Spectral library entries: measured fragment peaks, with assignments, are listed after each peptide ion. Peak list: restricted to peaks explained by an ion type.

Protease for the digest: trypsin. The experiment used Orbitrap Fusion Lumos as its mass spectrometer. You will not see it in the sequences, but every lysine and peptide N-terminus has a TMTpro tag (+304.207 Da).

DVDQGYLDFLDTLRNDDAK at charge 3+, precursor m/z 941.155
305.214 | 25 [tag ion]
420.241 | 69 [b1]
451.321 | 19 [y1]
519.310 | 12 [b2]
522.357 | 65 [y2]
618.847 | 53 [y8 2+]
634.337 | 100 [b3]
637.383 | 31 [y3]
762.391 | 27 [b4]
806.437 | 49 [y11 2+]
819.414 | 27 [b5]
866.457 | 13 [y5]
935.486 | 36 [prec-NH3 3+]
982.482 | 31 [b6]
1005.530 | 14 [y6-NH3]
1086.051 | 23 [y16-NH3 2+]
1094.561 | 37 [y16 2+]
1150.560 | 28 [b17 2+]
1201.611 | 15 [y18 2+]
1202.110 | 37 [y18 2+ isotope]
1210.595 | 53 [b8]
1236.685 | 25 [y8]
1452.736 | 24 [b10-H2O]
1464.801 | 11 [y10]
1585.767 | 15 [b11]
1726.900 | 15 [y12]
Reliability: 0.99